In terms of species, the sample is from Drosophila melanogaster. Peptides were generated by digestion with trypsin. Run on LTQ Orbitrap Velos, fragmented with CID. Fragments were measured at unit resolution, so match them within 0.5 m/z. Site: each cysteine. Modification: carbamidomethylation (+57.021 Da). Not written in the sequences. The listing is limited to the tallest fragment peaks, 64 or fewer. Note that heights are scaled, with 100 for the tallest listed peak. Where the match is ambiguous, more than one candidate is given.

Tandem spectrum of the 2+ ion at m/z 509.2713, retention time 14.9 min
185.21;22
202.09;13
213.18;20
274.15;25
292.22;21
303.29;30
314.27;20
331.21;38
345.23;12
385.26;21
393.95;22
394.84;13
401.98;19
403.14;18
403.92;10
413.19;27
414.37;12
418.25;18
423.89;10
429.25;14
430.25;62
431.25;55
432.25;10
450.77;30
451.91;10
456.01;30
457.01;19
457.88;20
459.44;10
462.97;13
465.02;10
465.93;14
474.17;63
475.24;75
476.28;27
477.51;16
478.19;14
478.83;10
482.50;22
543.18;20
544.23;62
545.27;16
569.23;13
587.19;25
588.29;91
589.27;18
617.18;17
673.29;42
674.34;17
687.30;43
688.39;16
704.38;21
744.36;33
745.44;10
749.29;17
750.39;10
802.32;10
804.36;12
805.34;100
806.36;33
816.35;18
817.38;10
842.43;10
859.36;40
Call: SSGIELQQR, very strong
Theoretical neutral mass: 1016.5251 Da | Error: +2.9 ppm | Matched intensity: 16% | Bonds covered: 4 of 8 | From protein: IP03817p (hoe2, Q4V4B8) | Protein positions: 56-64 | Taxon: Drosophila melanogaster | Order not fixed by the main ion series: S2-I4, Q7-R9
Marked peaks:
185.21;22 <unknown>
202.09;13 <unknown>
213.18;20 <unknown>
274.15;25 <unknown>
292.22;21 <unknown>
303.29;30 <unknown>
314.27;20 <unknown>
331.21;38 <unknown>
345.23;12 <unknown>
385.26;21 <unknown>
393.95;22 <unknown>
394.84;13 <unknown>
401.98;19 <unknown>
403.14;18 <unknown>
403.92;10 <unknown>
413.19;27 <unknown>
414.37;12 <unknown>
418.25;18 <unknown>
423.89;10 <unknown>
429.25;14 <unknown>
430.25;62 <unknown>
431.25;55 <unknown>
432.25;10 <unknown>
450.77;30 <unknown>
451.91;10 <unknown>
456.01;30 <unknown>
457.01;19 <unknown>
457.88;20 <unknown>
459.44;10 <unknown>
462.97;13 <unknown>
465.02;10 <unknown>
465.93;14 <y8 2+>
474.17;63 <b5>
475.24;75 <unknown>
476.28;27 <unknown>
477.51;16 <unknown>
478.19;14 <unknown>
478.83;10 <unknown>
482.50;22 <unknown>
543.18;20 <unknown>
544.23;62 <y4>
545.27;16 <y4 M+1>
569.23;13 <b6-H2O>
587.19;25 <b6>
588.29;91 <unknown>
589.27;18 <unknown>
617.18;17 <unknown>
673.29;42 <y5>
674.34;17 <y5 M+1>
687.30;43 <unknown>
688.39;16 <unknown>
704.38;21 <unknown>
744.36;33 <unknown>
745.44;10 <unknown>
749.29;17 <unknown>
750.39;10 <unknown>
802.32;10 <unknown>
804.36;12 <unknown>
805.34;100 <unknown>
806.36;33 <unknown>
816.35;18 <unknown>
817.38;10 <unknown>
842.43;10 <unknown>
859.36;40 <unknown>